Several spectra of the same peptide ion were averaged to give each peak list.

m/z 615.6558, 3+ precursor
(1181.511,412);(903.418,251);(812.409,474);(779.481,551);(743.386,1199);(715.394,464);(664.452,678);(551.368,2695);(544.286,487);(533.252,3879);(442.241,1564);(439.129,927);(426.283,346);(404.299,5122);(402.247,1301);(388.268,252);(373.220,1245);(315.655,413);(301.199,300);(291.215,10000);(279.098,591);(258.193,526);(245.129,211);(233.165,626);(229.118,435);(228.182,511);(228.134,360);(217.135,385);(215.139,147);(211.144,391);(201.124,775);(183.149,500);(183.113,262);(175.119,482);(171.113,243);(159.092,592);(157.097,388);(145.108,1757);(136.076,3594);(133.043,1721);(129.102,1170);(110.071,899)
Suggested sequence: (+144.10)-LDC(+57.02)PLC(+57.02)YDIFLK(+144.10)
Confidence: confident
Formula: C79[13C]6H133N17[15N]2O22S2 | Theoretical neutral mass: 1843.9456 Da | Bonds covered: 10 of 11 | Residues the ladder does not order: P4-L5
Identified fragments: {"133.043": "imm(C(cam))", "136.076": "imm(Y)", "145.108": "intact tag", "183.149": "int(PL-CO)", "201.124": "int(DI-CO)", "211.144": "int(PL)", "229.118": "int(DI)", "258.193": "b1", "279.098": "int(YD)", "291.215": "y1", "373.220": "b2", "404.299": "y2", "439.129": "int(C(+57.02)YD)", "533.252": "b3", "551.368": "y3", "664.452": "y4", "715.394": "a5", "743.386": "b5", "779.481": "y5", "903.418": "b6", "1181.511": "b8"}

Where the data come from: Species of origin: Plasmodium falciparum. Fragmentation by HCD.